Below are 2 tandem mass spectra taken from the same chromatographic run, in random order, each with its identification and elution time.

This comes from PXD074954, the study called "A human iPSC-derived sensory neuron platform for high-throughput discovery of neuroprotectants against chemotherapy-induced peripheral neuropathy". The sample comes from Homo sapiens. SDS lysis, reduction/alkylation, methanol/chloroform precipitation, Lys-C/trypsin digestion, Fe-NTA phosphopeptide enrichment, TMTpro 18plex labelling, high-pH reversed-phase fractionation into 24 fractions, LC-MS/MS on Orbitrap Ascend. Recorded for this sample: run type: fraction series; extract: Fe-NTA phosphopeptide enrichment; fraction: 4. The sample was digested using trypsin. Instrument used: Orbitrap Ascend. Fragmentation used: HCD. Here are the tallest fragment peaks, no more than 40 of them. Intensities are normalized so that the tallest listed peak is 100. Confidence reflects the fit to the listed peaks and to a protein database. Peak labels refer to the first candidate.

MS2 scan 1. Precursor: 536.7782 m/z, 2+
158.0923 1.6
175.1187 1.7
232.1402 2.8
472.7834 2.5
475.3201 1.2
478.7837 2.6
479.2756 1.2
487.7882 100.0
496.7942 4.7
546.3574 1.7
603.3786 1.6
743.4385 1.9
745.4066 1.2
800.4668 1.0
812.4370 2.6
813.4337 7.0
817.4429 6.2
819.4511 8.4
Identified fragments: 175.12 -> y1+ +R, 232.14 -> y2+ +G, 475.32 -> b2+ +(tmtpro)-GL, 546.36 -> b3+ +A, 603.38 -> b4+ +G, 158.09 -> y1-NH3+, 743.44 -> b6-H3PO4+, 487.79 -> parent-H3PO4++
Interpretation: (tmtpro)-GLAGAS(ph)GR - near certain
Recorded at 31.5 min

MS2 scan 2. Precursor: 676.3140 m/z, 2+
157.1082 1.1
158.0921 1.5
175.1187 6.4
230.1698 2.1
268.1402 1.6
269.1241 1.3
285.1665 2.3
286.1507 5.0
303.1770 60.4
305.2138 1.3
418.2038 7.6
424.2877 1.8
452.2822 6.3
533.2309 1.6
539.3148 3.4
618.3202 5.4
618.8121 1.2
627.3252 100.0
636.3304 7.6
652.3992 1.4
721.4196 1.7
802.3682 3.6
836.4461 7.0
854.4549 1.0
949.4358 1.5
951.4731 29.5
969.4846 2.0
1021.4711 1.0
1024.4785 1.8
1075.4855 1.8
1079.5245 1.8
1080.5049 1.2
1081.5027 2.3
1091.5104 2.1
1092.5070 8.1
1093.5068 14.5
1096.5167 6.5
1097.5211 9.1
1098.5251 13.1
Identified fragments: 175.12 -> y1+ +R, 303.18 -> y2+ +Q, 418.20 -> y3+ +D, 533.23 -> y4+ +D, 452.28 -> b1+ +(tmtpro)-F, 539.31 -> b2+ +S, 652.40 -> b3+ +L, 157.11 -> y1-H2O+, 158.09 -> y1-NH3+, 285.17 -> y2-H2O+, 286.15 -> y2-NH3+, 802.37 -> y7-H3PO4+, 721.42 -> b4-H3PO4+, 836.45 -> b5-H3PO4+, 951.47 -> b6-H3PO4+, 1079.52 -> b7-H3PO4+, 424.29 -> a1+, 627.33 -> parent-H3PO4++, 305.21 -> whole tag
Interpretation: (tmtpro)-FSLS(ph)DDQR - near certain
Recorded at 46.1 min